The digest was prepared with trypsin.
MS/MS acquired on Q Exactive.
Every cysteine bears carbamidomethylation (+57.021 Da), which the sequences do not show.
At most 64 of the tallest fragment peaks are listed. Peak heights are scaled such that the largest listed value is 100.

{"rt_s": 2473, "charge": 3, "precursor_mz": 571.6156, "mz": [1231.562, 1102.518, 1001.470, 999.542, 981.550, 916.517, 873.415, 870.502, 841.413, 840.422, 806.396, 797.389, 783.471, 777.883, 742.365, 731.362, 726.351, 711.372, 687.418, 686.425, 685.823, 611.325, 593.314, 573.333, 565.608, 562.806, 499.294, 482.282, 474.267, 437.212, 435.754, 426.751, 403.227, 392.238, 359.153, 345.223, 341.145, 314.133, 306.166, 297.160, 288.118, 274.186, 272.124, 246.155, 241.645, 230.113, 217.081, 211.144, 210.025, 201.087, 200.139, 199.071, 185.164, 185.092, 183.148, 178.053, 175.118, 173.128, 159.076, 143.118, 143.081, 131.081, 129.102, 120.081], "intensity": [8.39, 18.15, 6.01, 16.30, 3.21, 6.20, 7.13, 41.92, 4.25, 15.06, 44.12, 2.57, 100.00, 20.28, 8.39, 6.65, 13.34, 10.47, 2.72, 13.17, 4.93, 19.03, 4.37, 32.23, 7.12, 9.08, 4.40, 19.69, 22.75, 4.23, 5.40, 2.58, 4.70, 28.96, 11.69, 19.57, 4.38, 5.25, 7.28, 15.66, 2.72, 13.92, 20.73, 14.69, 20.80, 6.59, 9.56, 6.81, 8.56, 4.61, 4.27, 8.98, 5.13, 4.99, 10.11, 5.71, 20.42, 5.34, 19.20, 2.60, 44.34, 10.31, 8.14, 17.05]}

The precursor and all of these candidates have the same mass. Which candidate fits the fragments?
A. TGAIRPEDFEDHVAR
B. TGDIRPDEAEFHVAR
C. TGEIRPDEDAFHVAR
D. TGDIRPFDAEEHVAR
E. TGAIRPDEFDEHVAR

TGAIRPDEFDEHVAR, option E. Number of matched b and y ions: 17 for A, 9 for B, 10 for C, 12 for D and 21 for E.

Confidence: confident
Labelled peaks:
y1: 175.118
y2: 246.155
y3: 345.223
y4: 482.282
y4++: 241.645
y5: 611.325
y5++: 306.166
y6: 726.351
y7: 873.415
y7++: 437.212
y11++: 685.823
y12++: 742.365
y13++: 777.883
y14++: 806.396
b2: 159.076
b3: 230.113
b5: 499.294
b7: 711.372
b8: 840.422
b10: 1102.518
b11: 1231.562
y5-H2O: 593.314
y5-H2O++: 297.160
y14-H2O++: 797.389
a2: 131.081
precursor-H2O+++: 565.608
imm(F): 120.081